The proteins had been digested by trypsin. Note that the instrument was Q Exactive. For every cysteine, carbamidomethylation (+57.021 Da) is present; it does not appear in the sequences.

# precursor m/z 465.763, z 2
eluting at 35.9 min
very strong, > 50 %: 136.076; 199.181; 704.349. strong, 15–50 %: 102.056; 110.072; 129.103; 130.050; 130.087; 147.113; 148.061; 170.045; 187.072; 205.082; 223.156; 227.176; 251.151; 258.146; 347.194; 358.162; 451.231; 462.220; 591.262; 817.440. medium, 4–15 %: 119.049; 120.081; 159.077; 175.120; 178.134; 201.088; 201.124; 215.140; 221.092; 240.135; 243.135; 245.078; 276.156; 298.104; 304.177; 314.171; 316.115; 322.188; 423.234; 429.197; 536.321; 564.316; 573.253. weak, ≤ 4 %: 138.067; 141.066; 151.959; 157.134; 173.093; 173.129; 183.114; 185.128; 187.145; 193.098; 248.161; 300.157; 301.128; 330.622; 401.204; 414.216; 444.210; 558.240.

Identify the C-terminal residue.
The residue is lysine (K).

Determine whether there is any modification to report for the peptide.
No modifications to list.

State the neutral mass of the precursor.
Computed: 929.511 Da. Method: (m/z − 1.00728) × 2.

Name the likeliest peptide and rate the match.
1. ILLEDAEK | firm

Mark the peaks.
imm(E) 102.056, y1-18 129.103, y1-17 130.087, y1 147.113, a2 199.181, b2 227.176, y2-18 258.146, y2 276.156, internal EDA-18 298.104, internal EDA 316.115, y3 347.194, internal LED 358.162, internal LEDA 429.197, y4-18 444.210, y4 462.220, y5-18 573.253, y5 591.262, y6 704.349, y7 817.440

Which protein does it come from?
site-specific DNA-methyltransferase (adenine-specific) (TPHV1_90024, A0A0B7H2B9, Treponema phagedenis), residues 23 to 30 (shared; other genes: 1).

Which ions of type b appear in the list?
b2.

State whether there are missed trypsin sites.
No missed sites.